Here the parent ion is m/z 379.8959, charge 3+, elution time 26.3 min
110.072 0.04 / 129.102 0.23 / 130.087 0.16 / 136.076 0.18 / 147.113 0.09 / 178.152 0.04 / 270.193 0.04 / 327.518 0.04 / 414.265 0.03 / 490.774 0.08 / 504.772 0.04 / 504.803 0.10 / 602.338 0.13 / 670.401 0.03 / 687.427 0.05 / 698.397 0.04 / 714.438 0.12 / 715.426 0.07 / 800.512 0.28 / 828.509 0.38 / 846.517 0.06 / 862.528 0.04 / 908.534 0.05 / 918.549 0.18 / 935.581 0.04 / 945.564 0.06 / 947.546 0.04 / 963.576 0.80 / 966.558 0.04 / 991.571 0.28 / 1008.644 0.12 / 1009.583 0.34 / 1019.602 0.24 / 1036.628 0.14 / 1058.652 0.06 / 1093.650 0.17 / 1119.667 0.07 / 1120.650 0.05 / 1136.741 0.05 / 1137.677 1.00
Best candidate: TTSRRILYK
Chance of being right: 99%
Alternatives: none
Modifications: none
Intensity explained: 71%
Bond coverage: 6 of 8
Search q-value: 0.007
Species: Homo sapiens
Neutral mass: 1136.666 Da
Peaks accounted for:
y1+ +K	147.113
y7+	935.581
y8+ +T	1036.628
b5+	602.338
b6+ +I	715.426
b7+ +L	828.509
b8+ +Y	991.571
y1-H2O+	129.102
y1-NH3+	130.087
y7-NH3+	918.549
y8-NH3+	1019.602
b6-NH3+	698.397
a6+	687.427
a7+	800.512
a8+	963.576
parent+	1137.677
imm(Y)	136.076

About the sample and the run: The sample is from Homo sapiens. Immunopeptidomics of the human ECN90 beta-cell line, resting or exposed to interferon-alpha, to see how the cytokine changes the HLA class I peptide repertoire. Only interferon-alpha-treated runs are present in this subset, with biological replicates split into odd and even HPLC fractions. Sample details: strain: ECN90 beta-cell line; material: pancreatic beta cells; treatment: interferon-alpha; fraction: even HPLC fractions pool. Data were acquired on peptides that had not been treated with a protease. Mass spectrometer used: Q Exactive HF.